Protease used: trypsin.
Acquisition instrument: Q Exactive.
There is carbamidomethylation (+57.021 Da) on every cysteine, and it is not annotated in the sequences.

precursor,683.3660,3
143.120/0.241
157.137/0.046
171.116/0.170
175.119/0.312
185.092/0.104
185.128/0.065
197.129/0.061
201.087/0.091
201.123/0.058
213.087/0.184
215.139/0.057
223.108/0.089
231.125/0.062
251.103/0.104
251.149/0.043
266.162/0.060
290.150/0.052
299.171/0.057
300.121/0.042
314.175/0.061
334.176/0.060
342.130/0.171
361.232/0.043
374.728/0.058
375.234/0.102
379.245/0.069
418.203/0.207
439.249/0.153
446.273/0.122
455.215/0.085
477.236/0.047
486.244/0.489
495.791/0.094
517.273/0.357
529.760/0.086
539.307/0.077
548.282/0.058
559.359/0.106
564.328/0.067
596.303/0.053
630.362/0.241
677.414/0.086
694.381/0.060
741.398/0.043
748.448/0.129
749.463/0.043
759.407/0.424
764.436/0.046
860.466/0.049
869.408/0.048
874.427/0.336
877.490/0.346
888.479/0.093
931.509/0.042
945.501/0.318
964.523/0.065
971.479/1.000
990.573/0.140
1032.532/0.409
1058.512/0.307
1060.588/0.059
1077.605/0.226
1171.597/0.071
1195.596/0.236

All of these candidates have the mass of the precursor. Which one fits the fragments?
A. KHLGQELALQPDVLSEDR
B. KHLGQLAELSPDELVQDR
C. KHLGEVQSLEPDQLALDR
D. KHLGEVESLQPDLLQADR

B, which is KHLGQLAELSPDELVQDR. Matching b and y ions: 12 for A, 23 for B, 4 for C and 4 for D.

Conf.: almost certain, 99%
Fragment matches: 971.479 y8, 486.244 y8++, 759.407 y6, 517.273 y4, 877.490 b8, 874.427 y7, 175.119 y1, 1058.512 y9, 630.362 y5, 1077.605 b10, 418.203 y3, 213.087 PD internal, 342.130 PDE internal, 439.249 b8++, 990.573 b9, 748.448 b7, 185.092 SP internal, 495.791 b9++, 201.087 AE internal, 677.414 b6, 529.760 y9++, 455.215 PDEL internal, 539.307 b10++, 1171.597 y10, 379.245 b3, 564.328 b5, 185.128 LA internal, 266.162 b2, 1060.588 b10-NH3, 374.728 b7++, 201.123 LS internal, 299.171 LGQ internal, 860.466 b8-NH3, 477.236 y8-H2O++, 361.232 b3-H2O, 251.149 HL internal, 300.121 SPD internal